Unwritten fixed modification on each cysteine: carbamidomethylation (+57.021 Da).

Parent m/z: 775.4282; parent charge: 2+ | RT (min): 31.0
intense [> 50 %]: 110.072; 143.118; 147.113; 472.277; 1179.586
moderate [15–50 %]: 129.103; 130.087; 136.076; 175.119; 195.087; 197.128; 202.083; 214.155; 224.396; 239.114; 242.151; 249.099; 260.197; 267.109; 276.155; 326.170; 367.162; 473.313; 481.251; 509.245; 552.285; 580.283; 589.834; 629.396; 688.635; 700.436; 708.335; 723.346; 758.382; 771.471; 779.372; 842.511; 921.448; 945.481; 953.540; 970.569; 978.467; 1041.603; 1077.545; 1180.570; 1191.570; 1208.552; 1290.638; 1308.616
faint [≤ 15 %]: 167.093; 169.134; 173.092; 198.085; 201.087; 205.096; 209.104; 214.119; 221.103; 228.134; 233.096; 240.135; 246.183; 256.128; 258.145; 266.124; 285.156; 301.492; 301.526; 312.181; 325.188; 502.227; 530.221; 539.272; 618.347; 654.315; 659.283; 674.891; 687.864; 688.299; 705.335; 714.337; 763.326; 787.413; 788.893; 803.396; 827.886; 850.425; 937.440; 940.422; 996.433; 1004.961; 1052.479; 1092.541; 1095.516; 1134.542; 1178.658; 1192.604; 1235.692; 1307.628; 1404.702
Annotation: 147.113 = y1+; 260.197 = y2+; 473.313 = y5+; 629.396 = y7+; 700.436 = y8+; 771.471 = y9+; 842.511 = y10+; 970.569 = y11+; 1041.603 = y12+; 1178.658 = y13+; 589.834 = y13++; 1235.692 = y14+; 618.347 = y14++; 674.891 = y15++; 202.083 = b2+; 509.245 = b5+; 580.283 = b6+; 708.335 = b7+; 779.372 = b8+; 850.425 = b9+; 921.448 = b10+; 978.467 = b11+; 1077.545 = b12+; 539.272 = b12++; 1191.570 = b14+; 1290.638 = b15+; 129.103 = y1-H2O+; 130.087 = y1-NH3+; 953.540 = y11-NH3+; 481.251 = a5+; 552.285 = a6+; 214.119 = int AAA; 228.134 = int AGV; 266.124 = int GHA; 285.156 = int NIG; 110.072 = H immonium
Sequences that fit:
1. SNIGHAQAAAGVGGVIK (confident)
Modifications: none
Calculated mass: 1548.8372 Da
Share of listed intensity explained: 43%
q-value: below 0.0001
Neutral mass: 1548.842 Da
Order not shown by the fragments: S1-N2

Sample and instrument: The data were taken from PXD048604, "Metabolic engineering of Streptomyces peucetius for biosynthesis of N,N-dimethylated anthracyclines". This one is from Streptomyces peucetius subsp. caesius. Protein cleavage by trypsin. Fragment spectra were generated by HCD and measured on Q Exactive HF.